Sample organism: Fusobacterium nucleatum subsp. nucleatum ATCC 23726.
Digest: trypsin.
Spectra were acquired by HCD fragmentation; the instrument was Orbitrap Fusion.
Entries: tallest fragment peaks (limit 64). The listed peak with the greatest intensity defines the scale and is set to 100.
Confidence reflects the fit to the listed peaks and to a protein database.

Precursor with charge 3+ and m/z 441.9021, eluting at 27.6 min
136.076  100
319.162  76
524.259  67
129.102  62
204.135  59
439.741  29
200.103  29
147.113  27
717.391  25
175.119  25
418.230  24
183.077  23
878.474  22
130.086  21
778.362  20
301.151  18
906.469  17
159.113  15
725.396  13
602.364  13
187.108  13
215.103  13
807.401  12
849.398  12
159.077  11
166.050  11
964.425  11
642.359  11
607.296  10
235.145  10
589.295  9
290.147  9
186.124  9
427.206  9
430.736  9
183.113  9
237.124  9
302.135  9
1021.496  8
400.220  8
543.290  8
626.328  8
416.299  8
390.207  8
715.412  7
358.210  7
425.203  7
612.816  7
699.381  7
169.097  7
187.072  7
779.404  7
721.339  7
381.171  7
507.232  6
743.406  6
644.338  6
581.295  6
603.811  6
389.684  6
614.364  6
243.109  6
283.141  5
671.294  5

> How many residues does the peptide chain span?
11 residues long.

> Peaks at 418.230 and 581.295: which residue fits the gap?
The gap amounts to 163.065; the matching residue is tyrosine (Y) at residue mass 163.063.

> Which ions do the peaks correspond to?
147.113: y1 +K
204.135: y2 +G
319.162: y3 +D
418.230: y4 +V
581.295: y5 +Y
612.816: y10^2
642.359: b5
743.406: b6 +T
906.469: b7 +Y
589.295: b10^2 +VDG
129.102: y1-18
130.086: y1-17
186.124: y2-18
187.108: y2-17
301.151: y3-18
302.135: y3-17
400.220: y4-18
603.811: y10-18^2
725.396: b6-18
614.364: a5
715.412: a6
878.474: a7
215.103: int(VD)
543.290: int(KREE)
136.076: imm(Y)

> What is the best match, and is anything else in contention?
VKREETYVDGK
Match confidence: confident
Competing matches: none